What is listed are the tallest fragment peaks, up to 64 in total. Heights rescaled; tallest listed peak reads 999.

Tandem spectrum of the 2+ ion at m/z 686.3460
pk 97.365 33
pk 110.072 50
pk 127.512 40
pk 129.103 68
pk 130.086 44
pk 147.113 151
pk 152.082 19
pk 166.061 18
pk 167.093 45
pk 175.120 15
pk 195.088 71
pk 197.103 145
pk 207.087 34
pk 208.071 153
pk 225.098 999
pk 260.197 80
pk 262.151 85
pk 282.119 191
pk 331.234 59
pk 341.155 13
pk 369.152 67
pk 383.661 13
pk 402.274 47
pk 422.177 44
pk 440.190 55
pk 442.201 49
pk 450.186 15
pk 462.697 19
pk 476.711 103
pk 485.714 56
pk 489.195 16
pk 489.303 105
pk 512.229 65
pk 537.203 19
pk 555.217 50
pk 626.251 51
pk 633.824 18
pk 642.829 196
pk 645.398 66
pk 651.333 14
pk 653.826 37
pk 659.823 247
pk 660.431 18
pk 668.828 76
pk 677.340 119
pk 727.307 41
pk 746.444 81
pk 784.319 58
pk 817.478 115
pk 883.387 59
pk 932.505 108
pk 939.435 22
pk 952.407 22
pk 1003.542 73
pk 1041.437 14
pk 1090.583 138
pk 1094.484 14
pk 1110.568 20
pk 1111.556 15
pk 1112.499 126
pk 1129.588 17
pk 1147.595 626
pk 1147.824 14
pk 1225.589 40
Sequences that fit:
1) SHGSADATGVSAAIK (0.99)
PTMs: none
Formula: C56H94N18O22
Matched intensity: 84%
Source protein: Phosphate acyltransferase (plsX, A1B363)
Position in protein: 319-333
Taxon: Paracoccus denitrificans
Observed mass: 1370.677 Da
Order not shown by the fragments: none
Fragment assignments:
pk 97.365 33 <none>
pk 110.072 50 <imm(H)>
pk 127.512 40 <none>
pk 129.103 68 <y1-H2O>
pk 130.086 44 <y1-NH3>
pk 147.113 151 <y1>
pk 152.082 19 <none>
pk 166.061 18 <none>
pk 167.093 45 <int. HG-CO>
pk 175.120 15 <none>
pk 195.088 71 <int. HG>
pk 197.103 145 <a2>
pk 207.087 34 <b2-H2O>
pk 208.071 153 <none>
pk 225.098 999 <b2>
pk 260.197 80 <y2>
pk 262.151 85 <none>
pk 282.119 191 <b3>
pk 331.234 59 <y3>
pk 341.155 13 <a4>
pk 369.152 67 <b4>
pk 383.661 13 <b9-H2O²⁺>
pk 402.274 47 <y4>
pk 422.177 44 <b5-H2O>
pk 440.190 55 <b5>
pk 442.201 49 <b10²⁺>
pk 450.186 15 <none>
pk 462.697 19 <none>
pk 476.711 103 <b11-H2O²⁺>
pk 485.714 56 <b11²⁺>
pk 489.195 16 <none>
pk 489.303 105 <y5>
pk 512.229 65 <b12-H2O²⁺>
pk 537.203 19 <b6-H2O>
pk 555.217 50 <b6>
pk 626.251 51 <b7>
pk 633.824 18 <y14-H2O²⁺>
pk 642.829 196 <y14²⁺>
pk 645.398 66 <y7>
pk 651.333 14 <none>
pk 653.826 37 <none>
pk 659.823 247 <none>
pk 660.431 18 <none>
pk 668.828 76 <none>
pk 677.340 119 <p-H2O²⁺>
pk 727.307 41 <b8>
pk 746.444 81 <y8>
pk 784.319 58 <b9>
pk 817.478 115 <y9>
pk 883.387 59 <b10>
pk 932.505 108 <y10>
pk 939.435 22 <none>
pk 952.407 22 <b11-H2O>
pk 1003.542 73 <y11>
pk 1041.437 14 <none>
pk 1090.583 138 <y12>
pk 1094.484 14 <b13-H2O>
pk 1110.568 20 <none>
pk 1111.556 15 <none>
pk 1112.499 126 <b13>
pk 1129.588 17 <y13-H2O>
pk 1147.595 626 <y13>
pk 1147.824 14 <none>
pk 1225.589 40 <b14>

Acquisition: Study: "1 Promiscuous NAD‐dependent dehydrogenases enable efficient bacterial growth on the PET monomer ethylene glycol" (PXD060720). Species: Paracoccus denitrificans SD1. Recorded for this sample: material: cells. Digestion protease: trypsin. Precursors were fragmented using HCD; instrument: Orbitrap Exploris 480.